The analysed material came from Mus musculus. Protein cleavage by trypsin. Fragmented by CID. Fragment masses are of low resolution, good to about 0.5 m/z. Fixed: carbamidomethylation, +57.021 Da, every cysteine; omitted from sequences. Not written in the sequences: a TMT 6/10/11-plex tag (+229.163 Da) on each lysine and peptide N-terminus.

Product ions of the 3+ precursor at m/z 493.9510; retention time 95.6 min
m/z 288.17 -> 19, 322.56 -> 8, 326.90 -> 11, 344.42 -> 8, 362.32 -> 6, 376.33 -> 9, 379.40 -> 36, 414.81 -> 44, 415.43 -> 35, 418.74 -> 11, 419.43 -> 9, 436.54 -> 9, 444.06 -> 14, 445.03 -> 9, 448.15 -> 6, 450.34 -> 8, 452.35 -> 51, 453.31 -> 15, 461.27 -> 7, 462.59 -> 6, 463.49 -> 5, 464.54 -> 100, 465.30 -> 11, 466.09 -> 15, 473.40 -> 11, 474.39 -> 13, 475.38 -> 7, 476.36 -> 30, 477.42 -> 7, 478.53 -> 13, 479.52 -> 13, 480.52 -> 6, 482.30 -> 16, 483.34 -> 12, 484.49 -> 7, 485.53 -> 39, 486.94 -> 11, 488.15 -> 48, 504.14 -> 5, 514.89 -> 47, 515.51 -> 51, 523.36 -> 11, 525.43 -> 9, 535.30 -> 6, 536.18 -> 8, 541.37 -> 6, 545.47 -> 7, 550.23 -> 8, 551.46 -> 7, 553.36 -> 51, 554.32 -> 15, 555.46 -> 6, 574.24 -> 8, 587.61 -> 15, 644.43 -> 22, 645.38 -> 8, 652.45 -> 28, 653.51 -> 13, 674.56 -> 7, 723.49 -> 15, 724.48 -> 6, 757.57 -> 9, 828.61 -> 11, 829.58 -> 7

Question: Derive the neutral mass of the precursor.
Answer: Neutral mass = 3 × (m/z − 1.00728) = 1478.831 Da.

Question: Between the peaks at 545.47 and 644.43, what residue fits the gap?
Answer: For a gap of 98.96, the match is valine (V), with residue mass 99.07.

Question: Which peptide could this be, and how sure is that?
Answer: SDIVIAVTYNR (prob. 0.99)

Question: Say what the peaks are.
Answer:
| m/z | ion |
|---|---|
| 464.54 | b(7)++ |
| 553.36 | y(4) |
| 452.35 | y(3) |
| 488.15 | precursor-H2O+++ |
| 514.89 | b(8)++ |
| 414.81 | b(6)++ |
| 379.40 | b(5)++ |
| 652.45 | y(5) |
| 644.43 | b(4) |
| 723.49 | y(6) |
| 453.31 | y(3) isotope |
| 554.32 | y(4) isotope |
| 587.61 | b(9)-H2O++ |
| 418.74 | y(7)++ |
| 828.61 | b(6) |
| 326.90 | y(5)++ |
| 757.57 | b(5) |
| 645.38 | b(4) isotope |
| 829.58 | b(6) isotope |
| 545.47 | b(3) |
| 362.32 | y(6)++ |
| 724.48 | y(6) isotope |

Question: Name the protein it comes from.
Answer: Methylcrotonoyl-CoA carboxylase subunit alpha, mitochondrial (Mccc1, Q99MR8), residues 556 to 566.

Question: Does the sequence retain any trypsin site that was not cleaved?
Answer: No, none.

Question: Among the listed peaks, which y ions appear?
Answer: y3, y4, y5, y6 and y7.

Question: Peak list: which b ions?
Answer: b3, b4, b5, b6, b7 and b8.